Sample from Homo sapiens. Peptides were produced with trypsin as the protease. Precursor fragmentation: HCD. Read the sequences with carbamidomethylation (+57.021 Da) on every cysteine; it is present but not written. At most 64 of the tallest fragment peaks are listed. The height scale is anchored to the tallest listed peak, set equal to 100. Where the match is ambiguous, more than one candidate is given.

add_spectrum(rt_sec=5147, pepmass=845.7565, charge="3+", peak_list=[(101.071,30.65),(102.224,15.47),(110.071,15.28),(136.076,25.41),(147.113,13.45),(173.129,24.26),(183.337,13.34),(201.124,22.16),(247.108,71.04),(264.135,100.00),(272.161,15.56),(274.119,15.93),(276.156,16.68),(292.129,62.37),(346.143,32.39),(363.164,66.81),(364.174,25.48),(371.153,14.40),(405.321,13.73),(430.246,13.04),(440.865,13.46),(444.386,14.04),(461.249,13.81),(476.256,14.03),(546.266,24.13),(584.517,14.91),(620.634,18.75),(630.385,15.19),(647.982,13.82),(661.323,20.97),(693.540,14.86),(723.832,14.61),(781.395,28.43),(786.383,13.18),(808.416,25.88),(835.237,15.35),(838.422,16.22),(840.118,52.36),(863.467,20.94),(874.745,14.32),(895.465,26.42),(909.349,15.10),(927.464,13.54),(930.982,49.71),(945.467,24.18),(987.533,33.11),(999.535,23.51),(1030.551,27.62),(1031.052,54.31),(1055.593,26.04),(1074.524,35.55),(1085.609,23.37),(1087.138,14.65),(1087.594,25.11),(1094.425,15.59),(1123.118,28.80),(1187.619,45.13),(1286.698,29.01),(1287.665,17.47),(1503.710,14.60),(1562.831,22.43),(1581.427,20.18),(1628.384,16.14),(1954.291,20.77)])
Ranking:
1. QYALSLANLQM(+15.99)VLEHFQQEEK (90%)
Modified residues: oxidation on M11
Formula: C112H175N29O36S
Calculated monoisotopic mass: 2534.2475 Da
Share of listed intensity explained: 28%
Cleavages seen: 6 of 20
Taxon: Homo sapiens
Residues whose order the peaks leave open: Q1-Y2, S5-F16, Q17-E19
What each peak is:
- 264.135: a2+
- 363.164: b3+
- 292.129: b2+
- 346.143: b3-NH3+
- 101.071: a1+
- 136.076: imm(Y)
- 546.266: b5-NH3+
- 661.323: y5+
- 276.156: y2+
- 274.119: b2-H2O+
- 272.161: ALS internal
- 110.071: imm(H)
- 476.256: b4+
- 147.113: y1+